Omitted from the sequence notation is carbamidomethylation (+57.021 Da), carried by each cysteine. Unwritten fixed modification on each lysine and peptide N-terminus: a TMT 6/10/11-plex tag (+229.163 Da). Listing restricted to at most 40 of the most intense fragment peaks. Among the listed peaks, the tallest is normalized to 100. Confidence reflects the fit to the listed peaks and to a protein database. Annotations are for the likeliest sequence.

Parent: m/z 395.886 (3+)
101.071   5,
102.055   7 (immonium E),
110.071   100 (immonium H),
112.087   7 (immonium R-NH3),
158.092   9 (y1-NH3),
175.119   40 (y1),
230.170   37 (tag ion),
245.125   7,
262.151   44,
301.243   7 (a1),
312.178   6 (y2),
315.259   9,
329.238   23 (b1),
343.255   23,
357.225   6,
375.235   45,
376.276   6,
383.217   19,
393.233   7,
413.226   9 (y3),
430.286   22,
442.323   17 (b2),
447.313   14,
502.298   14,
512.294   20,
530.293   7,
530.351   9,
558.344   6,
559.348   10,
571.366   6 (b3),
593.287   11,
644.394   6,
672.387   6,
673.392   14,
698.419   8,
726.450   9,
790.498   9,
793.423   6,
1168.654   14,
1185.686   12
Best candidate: VIESDTHR [near certain]
Mods: only the fixed ones
Bonds covered: 6 of 7
Protein: Neugrin (NGRN, Q9NPE2)
Species: Homo sapiens
Precursor neutral mass: 1184.636 Da
Residues whose order the peaks leave open: S4-D5

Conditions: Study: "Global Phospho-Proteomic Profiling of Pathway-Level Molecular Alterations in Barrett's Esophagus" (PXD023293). Organism: Homo sapiens. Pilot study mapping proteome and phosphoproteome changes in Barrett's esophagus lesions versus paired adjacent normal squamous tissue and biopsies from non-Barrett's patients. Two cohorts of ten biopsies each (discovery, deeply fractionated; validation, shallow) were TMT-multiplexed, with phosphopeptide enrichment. Conditions of this sample: material: esophageal biopsy; multiplexed: Barrett's esophagus, paired adjacent normal and non-Barrett's control biopsies. The peptides result from digestion with trypsin. The data come from Q Exactive HF-X. Fragment m/z values are singly charged equivalents where a charge could be assigned, and as recorded otherwise.